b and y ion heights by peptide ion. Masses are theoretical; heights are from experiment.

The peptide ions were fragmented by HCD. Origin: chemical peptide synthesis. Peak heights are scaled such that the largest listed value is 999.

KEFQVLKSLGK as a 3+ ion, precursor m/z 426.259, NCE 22
(147.113;315) [y1]
(204.134;157) [y2]
(266.676;75) [y5 2+]
(267.140;47) [b4 2+]
(323.218;122) [y6 2+]
(404.250;449) [y4]
(436.782;78) [y8 2+]
(510.316;368) [y9 2+]
(532.345;530) [y5]
(533.272;166) [b4]
(565.832;228) [b10 2+]
(574.837;999) [y10 2+]
(632.340;245) [b5]
(645.429;365) [y6]
(744.498;85) [y7]

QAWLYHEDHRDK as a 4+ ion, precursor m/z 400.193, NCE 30
(147.113;302) [y1]
(200.103;36) [b2]
(262.140;30) [y2]
(278.154;815) [y4 2+]
(335.667;29) [y5 2+]
(367.169;91) [y8 3+]
(468.718;999) [y7 2+]
(484.553;84) [b11 3+]
(550.249;562) [y8 2+]
(555.300;416) [y4]
(606.791;246) [y9 2+]
(670.327;137) [y5]
(799.369;331) [y6]
(936.428;44) [y7]

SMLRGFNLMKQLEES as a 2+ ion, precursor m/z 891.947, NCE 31
(106.050;34) [y1]
(219.080;52) [b2]
(235.092;45) [y2]
(364.135;30) [y3]
(477.219;46) [y4]
(488.265;126) [b4]
(589.812;40) [b10 2+]
(605.278;68) [y5]
(653.842;693) [b11 2+]
(692.355;109) [b6]
(710.384;424) [b12 2+]
(733.373;189) [y6]
(774.905;293) [b13 2+]
(782.911;31) [y13 2+]
(806.398;211) [b7]
(839.426;310) [b14 2+]
(848.431;80) [y14 2+]
(919.482;458) [b8]
(1050.522;999) [b9]
(1178.617;562) [b10]
(1295.630;43) [y11]
(1306.676;174) [b11]